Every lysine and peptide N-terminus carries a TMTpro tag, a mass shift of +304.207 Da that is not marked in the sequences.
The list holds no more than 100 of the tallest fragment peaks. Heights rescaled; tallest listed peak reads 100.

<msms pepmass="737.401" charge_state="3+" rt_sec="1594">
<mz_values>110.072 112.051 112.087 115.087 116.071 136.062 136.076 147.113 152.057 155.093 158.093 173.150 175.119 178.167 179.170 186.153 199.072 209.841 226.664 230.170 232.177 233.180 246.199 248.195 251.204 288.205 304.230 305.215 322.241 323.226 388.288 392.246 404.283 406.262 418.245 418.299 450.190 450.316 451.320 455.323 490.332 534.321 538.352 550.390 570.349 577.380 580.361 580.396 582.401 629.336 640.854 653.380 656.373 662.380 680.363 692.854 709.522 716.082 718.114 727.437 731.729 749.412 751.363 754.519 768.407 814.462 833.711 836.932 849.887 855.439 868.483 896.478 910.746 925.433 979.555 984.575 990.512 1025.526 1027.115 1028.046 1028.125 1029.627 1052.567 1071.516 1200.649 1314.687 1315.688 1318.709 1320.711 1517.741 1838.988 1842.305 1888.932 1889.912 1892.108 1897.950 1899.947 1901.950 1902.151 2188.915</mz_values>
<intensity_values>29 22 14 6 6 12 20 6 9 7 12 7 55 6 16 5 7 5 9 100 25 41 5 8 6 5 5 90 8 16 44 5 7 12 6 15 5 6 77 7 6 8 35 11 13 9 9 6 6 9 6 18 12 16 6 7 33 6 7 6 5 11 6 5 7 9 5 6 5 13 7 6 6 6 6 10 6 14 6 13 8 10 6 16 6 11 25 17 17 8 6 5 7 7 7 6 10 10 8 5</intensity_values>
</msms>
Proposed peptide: KSLSDSESDDSK (0.99)
Chemical formula: C74[13C]21H159N17[15N]6O35 | Theoretical neutral mass: 2209.1896 Da | Intensity explained: 24% | Bond coverage: 6 of 11 | Protein match: Chromobox protein homolog 3 (CBX3, Q13185) | Location: 92-103 | Protein's organism: Homo sapiens | Observed mass: 2209.181 Da
What each peak is:
  451.320 y1
  538.352 y2
  653.380 y3
  768.407 y4
  855.439 y5
  1071.516 y7
  570.349 b5²⁺
  836.932 b10²⁺
  709.522 a1
  731.729 prec-NH3³⁺
  305.215 tag ion

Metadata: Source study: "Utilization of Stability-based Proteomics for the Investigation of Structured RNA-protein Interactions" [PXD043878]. Source organism: Homo sapiens. Recorded for this sample: strain: LNCaP; material: nuclear lysate. The digestion used trypsin. Spectra were recorded on Orbitrap Exploris 480 using HCD fragmentation.